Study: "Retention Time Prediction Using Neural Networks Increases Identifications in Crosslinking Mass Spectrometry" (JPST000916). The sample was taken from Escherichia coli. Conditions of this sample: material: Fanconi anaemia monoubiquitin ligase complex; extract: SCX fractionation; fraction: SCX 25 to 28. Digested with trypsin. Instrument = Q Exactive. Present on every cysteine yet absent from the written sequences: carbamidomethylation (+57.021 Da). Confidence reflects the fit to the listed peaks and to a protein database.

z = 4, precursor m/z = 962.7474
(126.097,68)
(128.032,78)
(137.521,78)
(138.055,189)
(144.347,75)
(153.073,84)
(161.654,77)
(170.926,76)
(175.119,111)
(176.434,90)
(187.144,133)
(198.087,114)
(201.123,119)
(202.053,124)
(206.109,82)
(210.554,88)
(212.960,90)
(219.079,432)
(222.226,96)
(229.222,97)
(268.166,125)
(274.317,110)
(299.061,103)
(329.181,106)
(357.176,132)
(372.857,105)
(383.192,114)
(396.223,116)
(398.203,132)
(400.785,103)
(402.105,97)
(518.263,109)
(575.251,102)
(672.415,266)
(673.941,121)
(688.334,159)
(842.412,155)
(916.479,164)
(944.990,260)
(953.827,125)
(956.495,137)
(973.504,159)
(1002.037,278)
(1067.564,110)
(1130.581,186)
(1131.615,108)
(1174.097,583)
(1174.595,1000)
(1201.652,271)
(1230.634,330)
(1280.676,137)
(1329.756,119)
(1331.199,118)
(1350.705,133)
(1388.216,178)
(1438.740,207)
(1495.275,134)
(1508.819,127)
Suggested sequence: AM(ox)LQDIATLTGGTVISEEIGMELEKATLEDLGQAKR 0.90
Modified residues: oxidation on M2
Molecular formula: C163H279N43O59S2
Calculated mass: 3846.9595 Da
Explained intensity: 53%
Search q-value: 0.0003
From protein: Chaperonin GroEL (groEL, P0A6F7)
Species: Escherichia coli
Measured neutral mass: 3846.960 Da
Assignments:
(126.097,68) ?
(128.032,78) ?
(137.521,78) ?
(138.055,189) ?
(144.347,75) ?
(153.073,84) ?
(161.654,77) ?
(170.926,76) ?
(175.119,111) y1
(176.434,90) ?
(187.144,133) ?
(198.087,114) ?
(201.123,119) ?
(202.053,124) ?
(206.109,82) ?
(210.554,88) ?
(212.960,90) ?
(219.079,432) b2
(222.226,96) ?
(229.222,97) ?
(268.166,125) b3-CH4SO
(274.317,110) ?
(299.061,103) ?
(329.181,106) int. EKA
(357.176,132) int. LQD
(372.857,105) ?
(383.192,114) ?
(396.223,116) b4-CH4SO
(398.203,132) ?
(400.785,103) ?
(402.105,97) ?
(518.263,109) ?
(575.251,102) b5
(672.415,266) y6
(673.941,121) ?
(688.334,159) b6
(842.412,155) b8-H2O
(916.479,164) y8
(944.990,260) y17 2+
(953.827,125) ?
(956.495,137) ?
(973.504,159) b9
(1002.037,278) ?
(1067.564,110) ?
(1130.581,186) y20 2+
(1131.615,108) ?
(1174.097,583) y21 2+
(1174.595,1000) y21 2+ isotope
(1201.652,271) y11
(1230.634,330) y22 2+
(1280.676,137) ?
(1329.756,119) y12
(1331.199,118) ?
(1350.705,133) y25-NH3 2+
(1388.216,178) ?
(1438.740,207) ?
(1495.275,134) ?
(1508.819,127) ?